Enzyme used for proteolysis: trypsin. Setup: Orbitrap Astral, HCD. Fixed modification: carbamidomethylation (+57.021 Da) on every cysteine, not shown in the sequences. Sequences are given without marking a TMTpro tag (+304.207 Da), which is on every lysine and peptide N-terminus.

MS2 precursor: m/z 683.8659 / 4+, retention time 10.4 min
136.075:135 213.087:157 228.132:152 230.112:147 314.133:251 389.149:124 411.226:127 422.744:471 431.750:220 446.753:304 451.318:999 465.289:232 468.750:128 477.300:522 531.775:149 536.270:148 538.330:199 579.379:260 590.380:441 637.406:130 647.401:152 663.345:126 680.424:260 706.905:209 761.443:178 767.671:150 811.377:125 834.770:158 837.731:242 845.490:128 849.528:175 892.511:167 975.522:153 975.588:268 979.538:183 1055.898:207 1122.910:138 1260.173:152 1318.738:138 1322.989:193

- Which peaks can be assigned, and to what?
  451.318: y1 +K, 579.379: y2 +Q, 680.424: y3 +T, 892.511: y5 +PD, 446.753: y5^2, 979.538: y6 +S, 477.300: b2 +TA, 590.380: b3 +I, 647.401: b4 +G, 761.443: b5 +N, 975.588: b7 +TL, 213.087: int(PD), 228.132: int(VQ), 230.112: int(TQ), 314.133: int(PDT), 389.149: int(DIC), 136.075: Imm-Y

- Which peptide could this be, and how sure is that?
  TAIGNTLVQDICYSPDTQK
Reliability: very strong

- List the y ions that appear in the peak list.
  y1, y2, y3, y5 and y6.